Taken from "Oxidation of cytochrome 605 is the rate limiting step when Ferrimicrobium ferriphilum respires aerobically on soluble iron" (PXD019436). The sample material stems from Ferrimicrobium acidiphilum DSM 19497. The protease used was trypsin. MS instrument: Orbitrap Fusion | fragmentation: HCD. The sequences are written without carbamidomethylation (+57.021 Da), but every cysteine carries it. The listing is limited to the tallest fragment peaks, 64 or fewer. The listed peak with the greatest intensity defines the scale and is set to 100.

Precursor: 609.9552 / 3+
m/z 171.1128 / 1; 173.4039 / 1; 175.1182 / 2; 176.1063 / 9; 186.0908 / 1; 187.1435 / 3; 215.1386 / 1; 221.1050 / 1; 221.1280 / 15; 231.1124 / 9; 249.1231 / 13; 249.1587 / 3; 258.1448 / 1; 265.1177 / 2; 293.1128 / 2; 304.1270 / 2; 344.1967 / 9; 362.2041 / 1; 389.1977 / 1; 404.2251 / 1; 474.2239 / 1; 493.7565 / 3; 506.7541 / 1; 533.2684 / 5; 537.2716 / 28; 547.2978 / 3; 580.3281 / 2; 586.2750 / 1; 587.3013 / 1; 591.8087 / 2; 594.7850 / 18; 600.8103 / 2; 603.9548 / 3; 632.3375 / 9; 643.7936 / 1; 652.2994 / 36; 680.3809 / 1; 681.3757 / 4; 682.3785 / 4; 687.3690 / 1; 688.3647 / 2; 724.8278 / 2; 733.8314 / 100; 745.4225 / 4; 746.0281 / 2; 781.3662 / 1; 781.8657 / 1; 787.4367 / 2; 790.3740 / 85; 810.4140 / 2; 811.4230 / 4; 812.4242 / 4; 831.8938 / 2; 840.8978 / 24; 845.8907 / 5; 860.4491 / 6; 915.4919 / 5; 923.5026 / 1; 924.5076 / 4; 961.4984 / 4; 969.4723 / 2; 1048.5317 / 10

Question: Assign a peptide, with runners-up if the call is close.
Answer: FTIYDDSPVQDESRR, firm, 99%

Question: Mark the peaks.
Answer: {"175.1182": "y1", "547.2978": "y4", "790.3740": "y6", "493.7565": "y8²⁺", "537.2716": "y9²⁺", "594.7850": "y10²⁺", "652.2994": "y11²⁺", "733.8314": "y12²⁺", "840.8978": "y14²⁺", "249.1231": "b2", "362.2041": "b3", "969.4723": "y8-NH3", "586.2750": "y10-NH3²⁺", "643.7936": "y11-NH3²⁺", "724.8278": "y12-H2O²⁺", "781.3662": "y13-H2O²⁺", "781.8657": "y13-NH3²⁺", "831.8938": "y14-H2O²⁺", "231.1124": "b2-H2O", "344.1967": "b3-H2O", "221.1280": "a2", "603.9548": "parent-H2O³⁺", "187.1435": "int(TI-CO)", "215.1386": "int(TI)"}
Probable second peptide in the scan: GISTDIVEASAR [z=2] - b2 171.1128, b3 258.1448, y4 404.2251, b5 474.2239, y5 533.2684, b6 587.3013, y6 632.3375, y7 745.4225, y8 860.4491, y9 961.4984, y10 1048.5317